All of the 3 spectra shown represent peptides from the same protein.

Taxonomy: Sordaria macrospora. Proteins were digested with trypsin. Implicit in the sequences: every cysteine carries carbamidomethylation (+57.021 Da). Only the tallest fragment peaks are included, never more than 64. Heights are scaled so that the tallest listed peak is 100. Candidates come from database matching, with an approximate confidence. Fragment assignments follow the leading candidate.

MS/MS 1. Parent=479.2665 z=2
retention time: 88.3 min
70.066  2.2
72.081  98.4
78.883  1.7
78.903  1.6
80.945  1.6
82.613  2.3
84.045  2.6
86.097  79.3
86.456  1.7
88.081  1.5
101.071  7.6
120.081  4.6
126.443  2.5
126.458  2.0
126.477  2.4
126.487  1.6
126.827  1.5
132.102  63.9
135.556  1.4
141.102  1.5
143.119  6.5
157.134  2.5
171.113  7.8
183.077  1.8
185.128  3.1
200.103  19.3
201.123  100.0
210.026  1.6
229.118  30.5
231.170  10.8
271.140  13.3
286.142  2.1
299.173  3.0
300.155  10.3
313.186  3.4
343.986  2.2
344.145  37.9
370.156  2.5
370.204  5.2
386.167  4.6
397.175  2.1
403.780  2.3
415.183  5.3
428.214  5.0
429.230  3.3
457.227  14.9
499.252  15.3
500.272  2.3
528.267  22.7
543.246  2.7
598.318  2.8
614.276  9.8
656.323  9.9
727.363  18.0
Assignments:
* 72.081 = Imm-V
* 84.045 = Imm-Q-NH3
* 86.097 = Imm-L/I
* 101.071 = Imm-Q
* 132.102 = y(1)+
* 143.119 = int(AV-CO)
* 157.134 = int(IA-CO)
* 171.113 = int(AV)
* 185.128 = int(IA)
* 200.103 = int(AQ)
* 201.123 = a(2)+
* 229.118 = b(2)+
* 231.170 = y(2)+
* 271.140 = int(AQA)
* 299.173 = int(QAV)
* 300.155 = int(DIA)
* 313.186 = int(IAQ)
* 344.145 = b(3)+
* 428.214 = int(DIAQ)
* 457.227 = b(4)+
* 500.272 = a(5)+
* 528.267 = b(5)+
* 656.323 = b(6)+
* 727.363 = b(7)+
Best match: DIDIAQAVL
Posterior probability: 99%

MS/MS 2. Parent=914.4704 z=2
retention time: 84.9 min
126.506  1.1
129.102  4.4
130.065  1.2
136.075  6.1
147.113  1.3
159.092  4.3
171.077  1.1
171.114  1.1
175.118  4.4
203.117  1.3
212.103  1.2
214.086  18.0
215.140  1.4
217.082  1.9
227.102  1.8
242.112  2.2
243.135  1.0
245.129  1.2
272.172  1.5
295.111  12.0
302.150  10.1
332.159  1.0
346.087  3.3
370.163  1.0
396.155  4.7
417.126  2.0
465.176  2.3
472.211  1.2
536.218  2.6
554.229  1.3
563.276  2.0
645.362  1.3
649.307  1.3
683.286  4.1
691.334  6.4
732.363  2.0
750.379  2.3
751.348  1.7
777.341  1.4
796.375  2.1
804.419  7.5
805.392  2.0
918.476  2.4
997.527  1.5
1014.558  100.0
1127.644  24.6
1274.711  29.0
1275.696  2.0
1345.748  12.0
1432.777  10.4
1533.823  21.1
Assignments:
* 175.118 = y(1)+
* 295.111 = b(2)+
* 332.159 = b(3)-CH4SO+
* 396.155 = b(3)+
* 465.176 = b(4)-H2O+
* 536.218 = b(5)-H2O+
* 554.229 = b(5)+
* 563.276 = y(5)+
* 683.286 = b(6)-H2O+
* 691.334 = y(6)+
* 750.379 = b(7)-CH4SO+
* 796.375 = b(7)-H2O+
* 804.419 = y(7)+
* 997.527 = y(9)-NH3+
* 1014.558 = y(9)+
* 1127.644 = y(10)+
* 1274.711 = y(11)+
* 1345.748 = y(12)+
* 1432.777 = y(13)+
* 1533.823 = y(14)+
Best match: FM(+15.99)TSAFLPLLQASTER
Posterior probability: 99%

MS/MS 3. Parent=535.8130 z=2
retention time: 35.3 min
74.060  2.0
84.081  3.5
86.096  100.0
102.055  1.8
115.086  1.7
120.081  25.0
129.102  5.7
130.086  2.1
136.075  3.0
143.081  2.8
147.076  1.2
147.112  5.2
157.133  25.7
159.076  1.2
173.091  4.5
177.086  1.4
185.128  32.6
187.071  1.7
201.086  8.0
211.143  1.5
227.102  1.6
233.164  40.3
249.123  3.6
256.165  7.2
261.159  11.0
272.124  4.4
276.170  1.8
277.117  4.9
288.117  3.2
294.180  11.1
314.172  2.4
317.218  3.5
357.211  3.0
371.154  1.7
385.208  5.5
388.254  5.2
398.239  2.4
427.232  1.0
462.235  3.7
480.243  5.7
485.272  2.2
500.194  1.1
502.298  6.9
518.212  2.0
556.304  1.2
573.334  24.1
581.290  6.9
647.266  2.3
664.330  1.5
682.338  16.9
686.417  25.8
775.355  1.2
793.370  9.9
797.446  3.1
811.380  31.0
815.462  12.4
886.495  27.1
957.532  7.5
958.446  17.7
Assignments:
* 84.081 = Imm-K-NH3
* 86.096 = Imm-L/I
* 102.055 = Imm-E
* 115.086 = int(AA-CO)
* 129.102 = y(1)-H2O+
* 130.086 = y(1)-NH3+
* 143.081 = int(AA)
* 147.112 = y(1)+
* 157.133 = a(2)+
* 173.091 = int(AE-CO)
* 185.128 = b(2)+
* 201.086 = int(AE)
* 256.165 = b(3)+
* 272.124 = int(AAE)
* 314.172 = int(AEI)
* 317.218 = y(3)+
* 357.211 = a(4)+
* 385.208 = b(4)+
* 388.254 = y(4)+
* 485.272 = y(5)-NH3+
* 502.298 = y(5)+
* 556.304 = y(6)-NH3+
* 573.334 = y(6)+
* 686.417 = y(7)+
* 797.446 = y(8)-H2O+
* 815.462 = y(8)+
* 886.495 = y(9)+
* 957.532 = y(10)+
Best match: LAAEIANAGLK
Posterior probability: 99%

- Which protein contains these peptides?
  Uncharacterized protein (SMACR_06851, A0A8S8ZPC3).

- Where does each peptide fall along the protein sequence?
  FMTSAFLPLLQASTER (219-234), LAAEIANAGLK (275-285), DIDIAQAVL (330-338).

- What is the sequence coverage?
  10% of the sequence (36 out of 363 residues).